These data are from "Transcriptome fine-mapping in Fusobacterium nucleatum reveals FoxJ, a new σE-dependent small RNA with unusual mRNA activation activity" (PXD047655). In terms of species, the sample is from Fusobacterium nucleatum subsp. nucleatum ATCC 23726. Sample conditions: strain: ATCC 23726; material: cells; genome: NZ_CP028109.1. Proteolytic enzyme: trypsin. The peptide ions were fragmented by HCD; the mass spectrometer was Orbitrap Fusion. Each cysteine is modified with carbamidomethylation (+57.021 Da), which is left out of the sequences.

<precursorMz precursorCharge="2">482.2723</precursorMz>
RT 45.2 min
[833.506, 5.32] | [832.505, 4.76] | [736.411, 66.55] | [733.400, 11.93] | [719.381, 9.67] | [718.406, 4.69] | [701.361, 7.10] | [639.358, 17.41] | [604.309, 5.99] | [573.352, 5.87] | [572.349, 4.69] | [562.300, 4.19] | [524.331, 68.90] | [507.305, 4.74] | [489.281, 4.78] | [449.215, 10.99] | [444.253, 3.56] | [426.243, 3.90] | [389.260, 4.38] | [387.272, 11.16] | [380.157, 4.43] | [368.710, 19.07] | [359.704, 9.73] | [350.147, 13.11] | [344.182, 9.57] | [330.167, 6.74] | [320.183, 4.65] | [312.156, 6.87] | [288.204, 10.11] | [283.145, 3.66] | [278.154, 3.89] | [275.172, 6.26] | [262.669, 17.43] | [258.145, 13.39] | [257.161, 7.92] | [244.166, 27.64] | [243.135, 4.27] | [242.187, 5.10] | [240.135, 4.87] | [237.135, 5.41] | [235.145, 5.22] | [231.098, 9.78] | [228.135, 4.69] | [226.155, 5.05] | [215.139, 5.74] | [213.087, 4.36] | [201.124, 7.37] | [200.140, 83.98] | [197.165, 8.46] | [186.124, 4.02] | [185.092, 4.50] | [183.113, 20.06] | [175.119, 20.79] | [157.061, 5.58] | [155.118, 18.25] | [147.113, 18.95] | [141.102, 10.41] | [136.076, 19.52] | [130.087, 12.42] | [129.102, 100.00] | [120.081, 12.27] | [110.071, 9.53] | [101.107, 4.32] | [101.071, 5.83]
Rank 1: NIPDHVIR (99%)
Mods: none
Formula: C42H70N14O12
Mass error: +0.3 ppm
Source protein: Aminotransferase (aspC, D5RCE4)
Protein positions: 54-61
Taxon: Fusobacterium nucleatum
Annotated peaks: Imm-H = 110.071, y1 = 175.119, int. PD-CO = 185.092, a2 = 200.140, int. PD = 213.087, b2 = 228.135, int. HV = 237.135, y4(2+) = 262.669, y2 = 288.204, y5(2+) = 320.183, int. PDH = 350.147, y6-H2O(2+) = 359.704, y6(2+) = 368.710, y3 = 387.272, int. PDHV = 449.215, y4-NH3 = 507.305, y4 = 524.331, int. PDHVI = 562.300, y5 = 639.358, y6-H2O = 718.406, y6-NH3 = 719.381, y6 = 736.411